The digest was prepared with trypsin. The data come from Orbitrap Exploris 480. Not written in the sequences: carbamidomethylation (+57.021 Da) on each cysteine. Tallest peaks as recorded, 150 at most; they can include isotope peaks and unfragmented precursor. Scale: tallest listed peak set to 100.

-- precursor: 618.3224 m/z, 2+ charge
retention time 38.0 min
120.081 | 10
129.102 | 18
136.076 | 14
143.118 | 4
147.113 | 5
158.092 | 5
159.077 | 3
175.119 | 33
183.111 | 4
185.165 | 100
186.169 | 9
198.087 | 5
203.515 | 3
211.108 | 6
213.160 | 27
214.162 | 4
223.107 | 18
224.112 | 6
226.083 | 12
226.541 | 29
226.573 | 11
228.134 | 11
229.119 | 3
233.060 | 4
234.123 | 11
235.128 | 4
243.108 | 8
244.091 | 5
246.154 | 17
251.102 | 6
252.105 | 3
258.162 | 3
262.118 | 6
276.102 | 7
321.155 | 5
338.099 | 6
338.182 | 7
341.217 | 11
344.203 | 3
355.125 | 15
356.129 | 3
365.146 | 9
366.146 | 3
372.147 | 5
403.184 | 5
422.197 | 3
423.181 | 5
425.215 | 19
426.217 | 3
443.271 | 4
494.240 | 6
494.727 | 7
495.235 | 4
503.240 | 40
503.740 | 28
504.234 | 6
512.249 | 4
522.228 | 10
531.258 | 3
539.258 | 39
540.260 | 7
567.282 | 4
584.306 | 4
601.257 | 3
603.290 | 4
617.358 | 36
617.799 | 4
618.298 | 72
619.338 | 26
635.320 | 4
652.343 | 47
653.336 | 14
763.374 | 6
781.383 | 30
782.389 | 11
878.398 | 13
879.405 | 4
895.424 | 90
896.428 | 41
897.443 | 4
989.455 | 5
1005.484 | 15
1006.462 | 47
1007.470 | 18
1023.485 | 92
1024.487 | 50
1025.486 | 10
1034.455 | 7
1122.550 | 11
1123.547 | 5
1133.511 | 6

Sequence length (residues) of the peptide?
Residues: 10.

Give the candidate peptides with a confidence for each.
  LVQNELNSYR | confident, 99%

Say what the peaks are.
m/z 175.12: y1
m/z 338.18: y2
m/z 425.22: y3
m/z 539.26: y4
m/z 652.34: y5
m/z 781.38: y6
m/z 895.42: y7
m/z 1023.49: y8
m/z 512.25: y8²⁺
m/z 1122.55: y9
m/z 213.16: b2
m/z 341.22: b3
m/z 584.31: b5
m/z 158.09: y1-NH3
m/z 321.16: y2-NH3
m/z 522.23: y4-NH3
m/z 635.32: y5-NH3
m/z 763.37: y6-H2O
m/z 878.40: y7-NH3
m/z 1005.48: y8-H2O
m/z 1006.46: y8-NH3
m/z 503.24: y8-H2O²⁺
m/z 567.28: b5-NH3
m/z 185.17: a2
m/z 223.11: int. SY-CO
m/z 226.08: int. NE-H2O
m/z 228.13: int. VQ
m/z 243.11: int. QN
m/z 244.09: int. NE
m/z 251.10: int. SY
m/z 365.15: int. NSY
m/z 136.08: immonium Y
m/z 186.17: a2 13C
m/z 214.16: b2 13C
m/z 224.11: int. SY-CO 13C
m/z 366.15: int. NSY 13C
m/z 426.22: y3 13C
m/z 503.74: y8-H2O²⁺ 13C
m/z 540.26: y4 13C
m/z 782.39: y6 13C
m/z 879.41: y7-NH3 13C
m/z 896.43: y7 13C
m/z 1007.47: y8-NH3 13C
m/z 1024.49: y8 13C
m/z 1025.49: y8 13C2
m/z 1123.55: y9 13C

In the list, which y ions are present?
y1, y2, y3, y4, y5, y6, y7, y8 and y9.

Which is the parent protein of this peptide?
Proline--tRNA ligase (proS, H9UAR4), residues 117 to 126.

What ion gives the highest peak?
The signal at m/z 185.165 is annotated a2: the first 2 residues (LV), charge 1+, minus CO.